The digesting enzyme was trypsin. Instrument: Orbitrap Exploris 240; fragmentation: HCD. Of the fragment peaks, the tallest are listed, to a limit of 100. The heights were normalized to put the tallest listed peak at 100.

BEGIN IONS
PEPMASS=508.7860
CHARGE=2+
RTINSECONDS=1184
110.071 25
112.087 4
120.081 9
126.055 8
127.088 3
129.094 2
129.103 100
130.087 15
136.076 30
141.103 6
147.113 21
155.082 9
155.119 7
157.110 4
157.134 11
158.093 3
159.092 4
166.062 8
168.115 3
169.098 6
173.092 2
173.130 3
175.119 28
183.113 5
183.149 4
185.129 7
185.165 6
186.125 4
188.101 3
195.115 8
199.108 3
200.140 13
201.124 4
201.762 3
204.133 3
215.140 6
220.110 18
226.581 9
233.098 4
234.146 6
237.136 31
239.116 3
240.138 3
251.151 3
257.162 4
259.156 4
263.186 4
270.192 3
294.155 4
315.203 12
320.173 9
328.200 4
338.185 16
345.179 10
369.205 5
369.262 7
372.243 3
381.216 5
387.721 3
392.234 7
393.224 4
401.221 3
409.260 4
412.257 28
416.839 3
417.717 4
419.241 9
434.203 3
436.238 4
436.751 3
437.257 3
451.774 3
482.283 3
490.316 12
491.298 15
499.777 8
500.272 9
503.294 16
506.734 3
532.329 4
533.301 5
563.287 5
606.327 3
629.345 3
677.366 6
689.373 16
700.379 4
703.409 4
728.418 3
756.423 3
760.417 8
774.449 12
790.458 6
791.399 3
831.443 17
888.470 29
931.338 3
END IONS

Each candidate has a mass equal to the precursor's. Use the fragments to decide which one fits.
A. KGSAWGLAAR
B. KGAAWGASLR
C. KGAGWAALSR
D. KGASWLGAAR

B, KGAAWGASLR. Matched b and y ions by option: 6 for A, 9 for B, 7 for C and 7 for D.

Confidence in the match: 0.99
Peak assignments: 175.12 [y1 +R], 503.29 [y5], 689.37 [y6 +W], 760.42 [y7 +A], 831.44 [y8 +A], 888.47 [y9 +G], 186.13 [b2 +KG], 257.16 [b3 +A], 328.20 [b4 +A], 157.11 [y1-H2O], 158.09 [y1-NH3], 270.19 [y2-H2O], 168.12 [b2-H2O], 169.10 [b2-NH3], 240.14 [b3-NH3], 499.78 [p-H2O++], 500.27 [p-NH3++], 112.09 [imm R-NH3], 159.09 [imm W]